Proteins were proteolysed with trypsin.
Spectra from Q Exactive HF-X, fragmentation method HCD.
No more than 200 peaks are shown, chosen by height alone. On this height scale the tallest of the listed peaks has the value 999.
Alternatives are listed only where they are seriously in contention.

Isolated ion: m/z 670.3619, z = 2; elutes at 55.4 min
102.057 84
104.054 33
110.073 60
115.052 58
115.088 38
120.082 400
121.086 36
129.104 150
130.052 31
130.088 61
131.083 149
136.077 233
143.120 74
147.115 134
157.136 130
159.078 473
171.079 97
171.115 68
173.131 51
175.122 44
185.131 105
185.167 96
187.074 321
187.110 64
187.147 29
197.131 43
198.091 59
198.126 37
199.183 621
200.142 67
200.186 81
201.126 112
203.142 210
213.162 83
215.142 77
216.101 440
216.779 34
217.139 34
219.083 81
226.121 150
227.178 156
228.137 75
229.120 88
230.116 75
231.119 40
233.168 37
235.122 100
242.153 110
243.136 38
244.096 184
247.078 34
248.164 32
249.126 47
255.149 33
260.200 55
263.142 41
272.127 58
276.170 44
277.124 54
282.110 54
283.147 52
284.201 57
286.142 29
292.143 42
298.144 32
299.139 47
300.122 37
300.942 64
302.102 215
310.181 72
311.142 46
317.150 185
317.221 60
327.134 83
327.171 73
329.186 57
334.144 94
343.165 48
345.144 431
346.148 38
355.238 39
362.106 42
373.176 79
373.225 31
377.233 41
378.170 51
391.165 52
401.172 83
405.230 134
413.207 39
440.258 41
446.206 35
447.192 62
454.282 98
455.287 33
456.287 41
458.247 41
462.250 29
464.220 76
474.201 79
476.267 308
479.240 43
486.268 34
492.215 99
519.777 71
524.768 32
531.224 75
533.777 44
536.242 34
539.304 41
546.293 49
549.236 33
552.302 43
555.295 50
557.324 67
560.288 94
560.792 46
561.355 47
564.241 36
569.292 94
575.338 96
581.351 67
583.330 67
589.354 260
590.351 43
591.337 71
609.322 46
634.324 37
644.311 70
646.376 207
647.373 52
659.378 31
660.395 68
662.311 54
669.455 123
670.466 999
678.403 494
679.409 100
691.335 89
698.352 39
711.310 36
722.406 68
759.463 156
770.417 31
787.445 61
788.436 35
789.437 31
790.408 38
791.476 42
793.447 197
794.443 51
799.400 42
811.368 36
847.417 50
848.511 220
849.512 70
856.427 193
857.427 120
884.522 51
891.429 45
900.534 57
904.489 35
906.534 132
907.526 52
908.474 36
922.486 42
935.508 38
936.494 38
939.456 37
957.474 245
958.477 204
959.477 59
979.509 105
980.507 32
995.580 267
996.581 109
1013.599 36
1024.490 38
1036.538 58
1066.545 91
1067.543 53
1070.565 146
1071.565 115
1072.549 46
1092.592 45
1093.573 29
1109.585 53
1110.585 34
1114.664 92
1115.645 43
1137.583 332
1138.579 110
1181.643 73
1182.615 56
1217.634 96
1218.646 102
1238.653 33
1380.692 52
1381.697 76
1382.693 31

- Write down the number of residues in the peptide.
  14 residues.

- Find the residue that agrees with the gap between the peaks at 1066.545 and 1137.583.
  Observed difference: 71.038. Matching residue: alanine (A). Residue mass: 71.037.

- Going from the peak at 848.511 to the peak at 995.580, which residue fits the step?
  That is a gap of 147.069, so it matches phenylalanine (F) (residue mass 147.068).

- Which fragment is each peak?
  203.142 = y2 | 581.351 = y6 | 678.403 = y7 | 848.511 = y9 | 995.580 = y10 | 1181.643 = y12 | 159.078 = b2 | 216.101 = b3 | 345.144 = b4 | 492.215 = b5 | 549.236 = b6 | 1066.545 = b11 | 533.777 = b11 2+ | 1137.583 = b12 | 569.292 = b12 2+ | 185.131 = y2-H2O | 198.091 = b3-H2O | 327.134 = b4-H2O | 474.201 = b5-H2O | 531.224 = b6-H2O | 644.311 = b7-H2O | 524.768 = b11-H2O 2+ | 560.288 = b12-H2O 2+ | 131.083 = a2 | 317.150 = a4 | 464.220 = a5 | 1109.585 = a12 | 242.153 = internal-GLA | 244.096 = internal-GGE | 292.143 = internal-PHG | 334.144 = internal-GEF | 355.238 = internal-GLAI | 391.165 = internal-GGEF | 405.230 = internal-GLPH | 476.267 = internal-PHGLA | 589.354 = internal-PHGLAI | 102.057 = imm E | 110.073 = imm H | 120.082 = imm F | 121.086 = imm F 13C | 346.148 = b4 13C | 560.792 = b12-H2O 2+ 13C | 679.409 = y7 13C | 849.512 = y9 13C | 996.581 = y10 13C | 1067.543 = b11 13C | 1110.585 = a12 13C | 1138.579 = b12 13C

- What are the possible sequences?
    TGGEFGLPHGLAIA (prob. 0.99)

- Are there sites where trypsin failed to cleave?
  Missed cleavages: none.

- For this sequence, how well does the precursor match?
  Taking 670.3539 as the calculated m/z, the error equals +12.0 ppm.

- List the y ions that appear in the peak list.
  y2, y6, y7, y9, y10 and y12.

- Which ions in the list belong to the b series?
  b2, b3, b4, b5, b6, b11 and b12.